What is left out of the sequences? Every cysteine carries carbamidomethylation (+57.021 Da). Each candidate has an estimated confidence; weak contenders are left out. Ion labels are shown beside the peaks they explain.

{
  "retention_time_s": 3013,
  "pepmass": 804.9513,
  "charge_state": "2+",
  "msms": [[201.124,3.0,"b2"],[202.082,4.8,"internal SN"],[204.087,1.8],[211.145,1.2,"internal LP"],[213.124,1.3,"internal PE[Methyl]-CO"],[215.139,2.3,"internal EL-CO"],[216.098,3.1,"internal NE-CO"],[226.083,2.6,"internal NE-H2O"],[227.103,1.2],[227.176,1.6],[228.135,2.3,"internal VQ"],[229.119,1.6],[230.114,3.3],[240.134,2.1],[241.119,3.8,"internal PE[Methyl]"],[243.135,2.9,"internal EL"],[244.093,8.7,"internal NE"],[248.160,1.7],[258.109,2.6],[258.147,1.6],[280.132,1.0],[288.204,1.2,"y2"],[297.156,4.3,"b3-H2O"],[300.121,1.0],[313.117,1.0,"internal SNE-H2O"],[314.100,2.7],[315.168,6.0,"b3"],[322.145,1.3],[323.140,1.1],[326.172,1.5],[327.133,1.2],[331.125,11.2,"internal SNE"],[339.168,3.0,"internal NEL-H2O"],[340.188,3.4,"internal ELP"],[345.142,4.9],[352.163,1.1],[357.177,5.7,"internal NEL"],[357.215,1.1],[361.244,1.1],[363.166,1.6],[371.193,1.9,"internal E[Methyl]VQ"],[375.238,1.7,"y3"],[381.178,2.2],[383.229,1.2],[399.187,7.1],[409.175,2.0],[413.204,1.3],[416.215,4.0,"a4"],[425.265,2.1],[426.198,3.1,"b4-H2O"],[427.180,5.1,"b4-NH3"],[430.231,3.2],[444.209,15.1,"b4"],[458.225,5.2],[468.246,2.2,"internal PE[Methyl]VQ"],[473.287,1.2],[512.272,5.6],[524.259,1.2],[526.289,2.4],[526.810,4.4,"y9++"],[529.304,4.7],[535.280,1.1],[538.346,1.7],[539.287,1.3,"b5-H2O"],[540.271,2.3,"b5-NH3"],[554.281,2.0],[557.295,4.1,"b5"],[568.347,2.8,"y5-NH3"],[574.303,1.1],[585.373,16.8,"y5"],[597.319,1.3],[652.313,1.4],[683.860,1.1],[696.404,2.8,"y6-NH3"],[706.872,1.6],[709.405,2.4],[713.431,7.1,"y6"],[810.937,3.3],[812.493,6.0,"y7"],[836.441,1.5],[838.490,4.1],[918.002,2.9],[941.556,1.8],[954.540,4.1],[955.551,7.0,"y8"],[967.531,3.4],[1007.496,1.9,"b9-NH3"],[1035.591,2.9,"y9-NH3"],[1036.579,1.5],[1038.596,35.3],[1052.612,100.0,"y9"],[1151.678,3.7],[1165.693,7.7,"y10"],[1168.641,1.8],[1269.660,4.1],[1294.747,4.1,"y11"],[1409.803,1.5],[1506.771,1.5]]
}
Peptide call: LSNELPE[Methyl]VQPLSLR, fairly high, 90%
Modified residues: methylation on E7 | Precursor mass error: -0.1 ppm | Matched intensity: 63% | Cleavages seen: 10 of 13 | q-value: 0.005 | Protein match: Basic juvenile hormone-suppressible protein 2-like (LOC113516016, A0A6J1WMG8) | Residues whose order the peaks leave open: L1-S2, P10-L11, L13-R14

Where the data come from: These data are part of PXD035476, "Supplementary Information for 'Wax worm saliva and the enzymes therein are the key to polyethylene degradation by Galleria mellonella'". Sample: Galleria mellonella. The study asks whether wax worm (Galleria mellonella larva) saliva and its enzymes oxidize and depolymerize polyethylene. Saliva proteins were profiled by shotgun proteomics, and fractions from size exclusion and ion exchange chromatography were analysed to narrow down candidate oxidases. Conditions of this sample: material: saliva; time: larva; medium: beeswax. The peptides result from digestion with trypsin. The instrument was Q Exactive HF.